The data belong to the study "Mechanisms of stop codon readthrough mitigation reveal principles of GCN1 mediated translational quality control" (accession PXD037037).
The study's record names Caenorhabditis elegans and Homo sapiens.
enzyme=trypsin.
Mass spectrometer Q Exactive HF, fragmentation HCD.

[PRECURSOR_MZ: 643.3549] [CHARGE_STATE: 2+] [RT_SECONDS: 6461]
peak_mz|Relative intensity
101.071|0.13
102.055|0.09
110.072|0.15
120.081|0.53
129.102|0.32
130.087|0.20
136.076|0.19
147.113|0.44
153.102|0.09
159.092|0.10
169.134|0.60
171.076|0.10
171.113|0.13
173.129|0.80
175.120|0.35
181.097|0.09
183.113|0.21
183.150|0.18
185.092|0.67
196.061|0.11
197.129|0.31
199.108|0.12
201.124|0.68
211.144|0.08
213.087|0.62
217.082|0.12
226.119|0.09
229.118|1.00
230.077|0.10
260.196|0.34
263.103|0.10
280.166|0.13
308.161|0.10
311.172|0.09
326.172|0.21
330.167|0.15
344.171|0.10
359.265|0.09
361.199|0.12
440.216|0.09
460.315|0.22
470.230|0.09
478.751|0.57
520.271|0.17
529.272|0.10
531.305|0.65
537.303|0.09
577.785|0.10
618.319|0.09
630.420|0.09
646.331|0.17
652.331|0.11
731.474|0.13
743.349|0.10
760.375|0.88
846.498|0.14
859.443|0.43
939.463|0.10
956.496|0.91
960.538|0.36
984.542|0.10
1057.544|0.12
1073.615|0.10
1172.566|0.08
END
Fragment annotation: 147.113 -> y1 +K | 260.196 -> y2 +L | 359.265 -> y3 +V | 460.315 -> y4 +T | 630.420 -> y6 +AV | 731.474 -> y7 +T | 846.498 -> y8 +D | 960.538 -> y9 +N | 1073.615 -> y10 +L | 213.087 -> b2 +DP | 326.172 -> b3 +L | 440.216 -> b4 +N | 129.102 -> y1-H2O | 130.087 -> y1-NH3 | 308.161 -> b3-H2O | 185.092 -> a2
Shortlist:
1. DPLNDTAVTVLK: 99%
Modified residues: none
Molecular formula: C56H96N14O20
Theoretical neutral mass: 1284.6925 Da
Precursor mass error: +2.1 ppm
Share of listed intensity explained: 26%
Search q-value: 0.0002
Source protein: MYOsin heavy chain structural genes (myo-5, Q21000)
Residues: 599-610
Taxon: Caenorhabditis elegans
Observed mass: 1284.695 Da
Stretches of unproven order: D1-P2, A7-V8
Looks chimeric with: LDTPVNDGLWR/2 at m/z 643.33, with 175.120 -> y1 | 229.118 -> b2 | 330.167 -> b3 | 361.199 -> y2 | 531.305 -> y4 | 646.331 -> y5 | 760.375 -> y6 | 859.443 -> y7 | 956.496 -> y8 | 1057.544 -> y9 | 1172.566 -> y10